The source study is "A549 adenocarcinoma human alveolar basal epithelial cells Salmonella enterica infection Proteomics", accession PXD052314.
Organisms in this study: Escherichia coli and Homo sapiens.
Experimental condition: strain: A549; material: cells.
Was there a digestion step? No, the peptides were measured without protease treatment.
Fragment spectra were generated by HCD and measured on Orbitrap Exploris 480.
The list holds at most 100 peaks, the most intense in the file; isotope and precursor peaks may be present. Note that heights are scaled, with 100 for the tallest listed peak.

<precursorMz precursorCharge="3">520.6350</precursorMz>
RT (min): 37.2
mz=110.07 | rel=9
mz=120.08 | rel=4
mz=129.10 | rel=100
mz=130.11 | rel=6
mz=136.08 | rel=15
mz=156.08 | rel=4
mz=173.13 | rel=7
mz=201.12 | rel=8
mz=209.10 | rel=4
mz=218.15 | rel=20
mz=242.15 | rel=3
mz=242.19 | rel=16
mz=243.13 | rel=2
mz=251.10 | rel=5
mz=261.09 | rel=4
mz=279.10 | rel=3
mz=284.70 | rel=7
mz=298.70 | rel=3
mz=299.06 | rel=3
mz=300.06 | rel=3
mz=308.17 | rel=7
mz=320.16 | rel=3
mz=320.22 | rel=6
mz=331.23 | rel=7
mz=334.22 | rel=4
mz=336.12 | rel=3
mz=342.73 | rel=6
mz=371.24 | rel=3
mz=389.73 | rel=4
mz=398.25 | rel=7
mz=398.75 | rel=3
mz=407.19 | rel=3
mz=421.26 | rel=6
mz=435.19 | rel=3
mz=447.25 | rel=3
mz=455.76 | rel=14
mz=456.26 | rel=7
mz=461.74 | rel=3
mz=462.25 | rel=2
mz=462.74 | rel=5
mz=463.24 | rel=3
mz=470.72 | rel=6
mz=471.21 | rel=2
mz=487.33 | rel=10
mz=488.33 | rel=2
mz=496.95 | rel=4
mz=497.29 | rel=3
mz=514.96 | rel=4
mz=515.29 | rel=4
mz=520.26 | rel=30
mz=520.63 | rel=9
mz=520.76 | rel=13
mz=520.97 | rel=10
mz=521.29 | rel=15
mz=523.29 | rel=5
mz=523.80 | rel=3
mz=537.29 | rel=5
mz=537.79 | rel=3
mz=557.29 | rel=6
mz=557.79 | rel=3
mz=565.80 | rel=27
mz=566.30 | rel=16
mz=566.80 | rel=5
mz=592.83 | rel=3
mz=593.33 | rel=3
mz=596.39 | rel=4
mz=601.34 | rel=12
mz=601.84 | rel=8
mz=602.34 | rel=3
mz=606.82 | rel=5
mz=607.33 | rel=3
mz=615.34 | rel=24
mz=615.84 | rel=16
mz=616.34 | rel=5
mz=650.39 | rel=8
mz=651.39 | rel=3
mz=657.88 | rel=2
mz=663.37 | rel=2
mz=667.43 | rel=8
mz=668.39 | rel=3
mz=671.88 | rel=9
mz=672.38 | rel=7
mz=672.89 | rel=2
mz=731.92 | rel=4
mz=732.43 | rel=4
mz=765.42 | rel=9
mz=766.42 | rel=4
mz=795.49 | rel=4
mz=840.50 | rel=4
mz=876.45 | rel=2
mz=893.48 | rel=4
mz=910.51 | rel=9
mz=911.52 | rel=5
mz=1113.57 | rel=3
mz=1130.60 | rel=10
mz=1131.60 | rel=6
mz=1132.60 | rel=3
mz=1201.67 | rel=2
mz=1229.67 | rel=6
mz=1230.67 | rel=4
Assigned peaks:
* 136.08 = imm(Y)
* 201.12 = y2-NH3
* 218.15 = y2
* 242.19 = int LK
* 251.10 = int DY-CO
* 279.10 = int DY
* 298.70 = b5(2+)
* 320.16 = int YGV
* 331.23 = y3
* 334.22 = b6(2+)
* 336.12 = int DYG
* 389.73 = b7-NH3(2+)
* 398.25 = b7(2+)
* 398.75 = b7(2+) M+1
* 435.19 = int DYGV
* 447.25 = y8(2+)
* 455.76 = b8(2+)
* 456.26 = b8(2+) M+1
* 487.33 = y5
* 488.33 = y5 M+1
* 514.96 = precursor-NH3(3+)
* 520.63 = precursor(3+)
* 520.97 = precursor(3+) M+1
* 537.29 = b9(2+)
* 537.79 = b9(2+) M+1
* 557.29 = b10-NH3(2+)
* 557.79 = b10-NH3(2+) M+1
* 565.80 = b10(2+)
* 566.30 = b10(2+) M+1
* 566.80 = b10(2+) M+2
* 596.39 = b5
* 606.82 = b11-NH3(2+)
* 607.33 = b11-NH3(2+) M+1
* 615.34 = b11(2+)
* 615.84 = b11(2+) M+1
* 616.34 = b11(2+) M+2
* 650.39 = y6
* 651.39 = y6 M+1
* 663.37 = b12-NH3(2+)
* 667.43 = b6
* 671.88 = b12(2+)
* 672.38 = b12(2+) M+1
* 672.89 = b12(2+) M+2
* 731.92 = y13(2+)
* 732.43 = y13(2+) M+1
* 765.42 = y7
* 766.42 = y7 M+1
* 795.49 = b7
* 876.45 = y8-NH3
* 893.48 = y8
* 910.51 = b8
* 911.52 = b8 M+1
* 1113.57 = b10-NH3
* 1130.60 = b10
* 1131.60 = b10 M+1
* 1132.60 = b10 M+2
* 1201.67 = a11
* 1229.67 = b11
* 1230.67 = b11 M+1
Putative peptide: PKRTIAQDYGVLKA
Estimated confidence: confident
Chemical formula: C70H118N20O20 | Intensity explained: 55% | Cleavages seen: 9 of 13 | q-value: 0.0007 | Protein match: Peroxiredoxin-1 (PRDX1, Q06830) | Order not shown by the fragments: K2-I5, K13-A14